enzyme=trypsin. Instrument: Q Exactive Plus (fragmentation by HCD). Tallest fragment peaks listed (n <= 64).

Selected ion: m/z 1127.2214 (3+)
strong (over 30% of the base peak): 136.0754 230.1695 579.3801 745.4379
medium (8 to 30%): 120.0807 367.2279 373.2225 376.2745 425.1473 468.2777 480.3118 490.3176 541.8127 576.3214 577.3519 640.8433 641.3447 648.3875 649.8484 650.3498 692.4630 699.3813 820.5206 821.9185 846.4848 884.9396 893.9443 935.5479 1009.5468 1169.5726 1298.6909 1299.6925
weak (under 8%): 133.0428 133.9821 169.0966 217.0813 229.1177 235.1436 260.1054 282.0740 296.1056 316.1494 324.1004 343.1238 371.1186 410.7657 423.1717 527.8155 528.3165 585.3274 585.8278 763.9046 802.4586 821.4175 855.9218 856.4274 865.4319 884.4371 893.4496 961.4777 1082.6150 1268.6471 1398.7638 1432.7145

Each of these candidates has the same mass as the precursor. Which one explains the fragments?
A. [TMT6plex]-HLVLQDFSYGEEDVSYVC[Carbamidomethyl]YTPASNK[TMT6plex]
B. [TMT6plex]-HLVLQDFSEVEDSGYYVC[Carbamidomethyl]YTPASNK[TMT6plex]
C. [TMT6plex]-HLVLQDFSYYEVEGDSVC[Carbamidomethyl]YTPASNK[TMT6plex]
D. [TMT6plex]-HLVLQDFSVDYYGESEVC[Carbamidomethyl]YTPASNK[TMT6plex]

B: [TMT6plex]-HLVLQDFSEVEDSGYYVC[Carbamidomethyl]YTPASNK[TMT6plex]. Matching b and y ions: 21 for A, 27 for B, 21 for C and 21 for D.

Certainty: 99%
Peaks accounted for: imm. F (120.0807); imm. C(cam) (133.0428); imm. Y (136.0754); internal PA (169.0966); internal SE (217.0813); internal EV (229.1177); intact tag (230.1695); internal VC[Carbamidomethyl] (260.1054); internal C[Carbamidomethyl]Y-CO (296.1056); internal SEV (316.1494); internal C[Carbamidomethyl]Y (324.1004); b1+ (367.2279); y5++ (373.2225); y1+ (376.2745); b5++ (410.7657); internal YVC[Carbamidomethyl] (423.1717); internal C[Carbamidomethyl]YT (425.1473); b6++ (468.2777); b2+ (480.3118); y2+ (490.3176); b7++ (541.8127); b8-H2O++ (576.3214); y3+ (577.3519); b3+ (579.3801); b8++ (585.3274); b8++ isotope (585.8278); b9-H2O++ (640.8433); b9-H2O++ isotope (641.3447); y4+ (648.3875); b9++ (649.8484); b9++ isotope (650.3498); b4+ (692.4630); b10++ (699.3813); y5+ (745.4379); b11++ (763.9046); b5+ (820.5206); b12++ (821.4175); b12++ isotope (821.9185); y6+ (846.4848); b13-H2O++ (855.9218); b13-NH3++ (856.4274); b14-H2O++ (884.4371); b14-H2O++ isotope (884.9396); b14++ (893.4496); b14++ isotope (893.9443); b6+ (935.5479); y7+ (1009.5468); b7+ (1082.6150); y8+ (1169.5726); y9+ (1268.6471); b9+ (1298.6909); b9+ isotope (1299.6925)